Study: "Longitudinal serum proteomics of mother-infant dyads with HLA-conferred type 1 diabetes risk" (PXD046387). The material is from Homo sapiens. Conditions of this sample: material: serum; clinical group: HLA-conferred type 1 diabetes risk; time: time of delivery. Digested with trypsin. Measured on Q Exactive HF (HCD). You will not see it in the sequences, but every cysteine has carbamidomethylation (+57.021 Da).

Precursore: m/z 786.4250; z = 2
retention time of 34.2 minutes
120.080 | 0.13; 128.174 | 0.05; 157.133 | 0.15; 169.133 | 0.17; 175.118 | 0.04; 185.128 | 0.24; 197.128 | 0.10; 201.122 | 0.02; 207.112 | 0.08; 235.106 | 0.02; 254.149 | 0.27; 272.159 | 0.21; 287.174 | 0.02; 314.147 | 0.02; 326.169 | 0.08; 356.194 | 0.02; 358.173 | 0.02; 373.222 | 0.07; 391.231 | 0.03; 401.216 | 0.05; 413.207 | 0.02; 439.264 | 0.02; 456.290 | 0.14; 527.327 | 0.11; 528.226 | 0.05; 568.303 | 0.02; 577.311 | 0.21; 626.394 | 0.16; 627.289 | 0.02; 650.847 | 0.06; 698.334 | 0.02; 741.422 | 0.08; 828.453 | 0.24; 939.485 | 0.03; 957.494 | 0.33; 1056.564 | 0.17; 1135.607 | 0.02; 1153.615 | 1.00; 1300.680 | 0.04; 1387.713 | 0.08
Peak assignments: imm. F = 120.080, a2 = 157.133, int(PV-CO) = 169.133, y1 = 175.118, b2 = 185.128, int(PV) = 197.128, int(LS) = 201.122, int(SF-CO) = 207.112, int(SF) = 235.106, b3-H2O = 254.149, b3 = 272.159, int(PVE) = 326.169, b4-H2O = 401.216, y4-NH3 = 439.264, y4 = 456.290, y5 = 527.327, int(PVESD) = 528.226, y11-H2O++ = 568.303, y11++ = 577.311, y6 = 626.394, y12++ = 650.847, y7 = 741.422, y8 = 828.453, y9-H2O = 939.485, y9 = 957.494, y10 = 1056.564, y11-H2O = 1135.607, y11 = 1153.615, y12 = 1300.680, y13 = 1387.713
Peptide: ALSFPVESDVAPIAR
Reliability: high, 99%
Other candidates: -
Chemical formula: C71H114N18O22 | Intensity explained: 94% | Backbone bonds with an ion: 11 of 14 | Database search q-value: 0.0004 | Precursor neutral mass: 1570.835 Da | Cleavage: one end was not made by the enzyme | Order not shown by the fragments: A1-L2, P12-A14